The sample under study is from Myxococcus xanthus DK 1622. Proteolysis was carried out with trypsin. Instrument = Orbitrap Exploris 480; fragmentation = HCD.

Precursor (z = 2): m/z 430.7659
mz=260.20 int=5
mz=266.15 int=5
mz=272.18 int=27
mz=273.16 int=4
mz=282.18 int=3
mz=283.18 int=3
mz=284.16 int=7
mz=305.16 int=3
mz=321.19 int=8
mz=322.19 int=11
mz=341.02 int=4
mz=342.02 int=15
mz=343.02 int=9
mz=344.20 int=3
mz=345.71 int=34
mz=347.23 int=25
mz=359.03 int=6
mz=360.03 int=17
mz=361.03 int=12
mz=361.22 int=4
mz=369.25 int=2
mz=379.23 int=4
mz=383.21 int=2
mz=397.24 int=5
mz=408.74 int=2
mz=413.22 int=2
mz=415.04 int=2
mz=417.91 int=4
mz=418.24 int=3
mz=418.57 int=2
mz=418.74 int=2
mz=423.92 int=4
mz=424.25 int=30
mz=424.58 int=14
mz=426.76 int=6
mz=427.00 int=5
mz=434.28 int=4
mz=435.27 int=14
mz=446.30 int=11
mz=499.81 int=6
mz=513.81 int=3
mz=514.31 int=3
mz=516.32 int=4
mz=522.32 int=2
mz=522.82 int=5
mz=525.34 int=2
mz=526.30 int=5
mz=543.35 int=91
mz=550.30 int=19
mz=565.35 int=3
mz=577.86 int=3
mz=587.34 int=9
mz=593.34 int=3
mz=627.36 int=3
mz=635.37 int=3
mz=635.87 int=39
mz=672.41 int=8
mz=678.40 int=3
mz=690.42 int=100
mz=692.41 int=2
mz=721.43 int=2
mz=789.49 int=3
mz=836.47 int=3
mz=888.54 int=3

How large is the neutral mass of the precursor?
859.517 Da, calculated as (m/z − 1.00728) × 2.

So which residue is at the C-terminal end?
The residue is lysine (K).

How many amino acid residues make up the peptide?
The peptide is 8 residues long.

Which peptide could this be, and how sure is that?
1. AVFPVSLK	0.99

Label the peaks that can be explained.
260.20 -> y2, 266.15 -> int PVS-H2O, 272.18 -> y5^2, 284.16 -> int PVS, 344.20 -> int VFP, 345.71 -> y6^2, 347.23 -> y3, 397.24 -> int PVSL, 446.30 -> y4, 525.34 -> y5-H2O, 543.35 -> y5, 672.41 -> y6-H2O, 690.42 -> y6, 789.49 -> y7

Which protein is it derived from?
General secretory system II protein E, N-terminal domain protein (MXAN_1090, Q1DDC3), residues 90 to 97.

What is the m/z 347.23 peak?
m/z 347.23 = y3; the last 3 residues (SLK), charge 1+.

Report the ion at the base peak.
For m/z 690.42, the assignment is y6: the last 6 residues (FPVSLK), charge 1+.